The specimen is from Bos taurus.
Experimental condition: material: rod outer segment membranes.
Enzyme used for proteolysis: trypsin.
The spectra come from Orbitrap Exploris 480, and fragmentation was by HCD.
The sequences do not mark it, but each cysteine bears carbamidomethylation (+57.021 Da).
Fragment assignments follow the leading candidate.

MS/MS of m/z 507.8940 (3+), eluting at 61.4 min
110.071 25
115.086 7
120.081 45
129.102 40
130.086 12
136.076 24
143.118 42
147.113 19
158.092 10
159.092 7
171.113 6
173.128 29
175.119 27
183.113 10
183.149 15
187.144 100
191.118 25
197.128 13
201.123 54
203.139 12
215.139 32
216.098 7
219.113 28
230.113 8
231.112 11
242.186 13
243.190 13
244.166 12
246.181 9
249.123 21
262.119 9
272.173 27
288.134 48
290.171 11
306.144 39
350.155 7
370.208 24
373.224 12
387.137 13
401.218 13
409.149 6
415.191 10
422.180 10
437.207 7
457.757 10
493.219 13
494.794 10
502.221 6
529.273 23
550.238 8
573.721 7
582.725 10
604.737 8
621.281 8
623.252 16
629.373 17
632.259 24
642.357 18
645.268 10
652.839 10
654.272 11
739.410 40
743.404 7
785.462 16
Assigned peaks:
| m/z | ion |
|---|---|
| 136.076 | immonium Y |
| 158.092 | y1-NH3 |
| 175.119 | y1 |
| 187.144 | a2 |
| 197.128 | b2-H2O |
| 215.139 | b2 |
| 230.113 | int GTA |
| 422.180 | y3 |
| 502.221 | parent-NH3+++ |
| 550.238 | y4 |
| 604.737 | y10++ |
| 621.281 | y5 |
| 645.268 | y11-H2O++ |
| 654.272 | y11++ |
Candidates:
  TIVYLDGTAQSCR and a calcium ion in place of two protons (+37.947 Da), position not fixed by the fragments - 75%
Measured neutral mass: 1520.660 Da